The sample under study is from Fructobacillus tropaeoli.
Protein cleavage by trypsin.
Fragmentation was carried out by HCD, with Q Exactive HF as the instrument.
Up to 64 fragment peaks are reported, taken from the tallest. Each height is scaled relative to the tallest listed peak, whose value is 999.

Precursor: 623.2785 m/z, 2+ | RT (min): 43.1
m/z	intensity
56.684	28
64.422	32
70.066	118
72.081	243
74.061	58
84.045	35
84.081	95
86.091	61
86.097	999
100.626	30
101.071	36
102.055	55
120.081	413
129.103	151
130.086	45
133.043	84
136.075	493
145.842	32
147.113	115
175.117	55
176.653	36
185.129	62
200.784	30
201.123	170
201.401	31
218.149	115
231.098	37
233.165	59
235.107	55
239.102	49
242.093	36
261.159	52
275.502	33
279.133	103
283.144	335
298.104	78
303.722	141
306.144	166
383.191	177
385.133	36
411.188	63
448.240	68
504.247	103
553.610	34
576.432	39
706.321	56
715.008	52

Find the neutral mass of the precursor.
The calculation (m/z − 1.00728) × 2 returns 1244.542 Da.

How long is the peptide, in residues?
Peptide length = 11 residues.

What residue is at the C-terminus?
Lysine (K)

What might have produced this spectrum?
[Gln->pyro-Glu]-QADIEEETEAK (confidence 99%)

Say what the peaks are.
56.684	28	?
64.422	32	?
70.066	118	?
72.081	243	?
74.061	58	T immonium
84.045	35	a1
84.081	95	K-NH3 immonium
86.091	61	?
86.097	999	L/I immonium
100.626	30	?
101.071	36	Q immonium
102.055	55	E immonium
120.081	413	?
129.103	151	y1-H2O
130.086	45	y1-NH3
133.043	84	?
136.075	493	?
145.842	32	?
147.113	115	y1
175.117	55	?
176.653	36	?
185.129	62	?
200.784	30	?
201.123	170	y2-NH3
201.401	31	?
218.149	115	y2
231.098	37	?
233.165	59	?
235.107	55	?
239.102	49	?
242.093	36	?
261.159	52	?
275.502	33	?
279.133	103	?
283.144	335	?
298.104	78	b3
303.722	141	?
306.144	166	?
383.191	177	a4
385.133	36	?
411.188	63	b4
448.240	68	y4
504.247	103	?
553.610	34	?
576.432	39	?
706.321	56	y6
715.008	52	?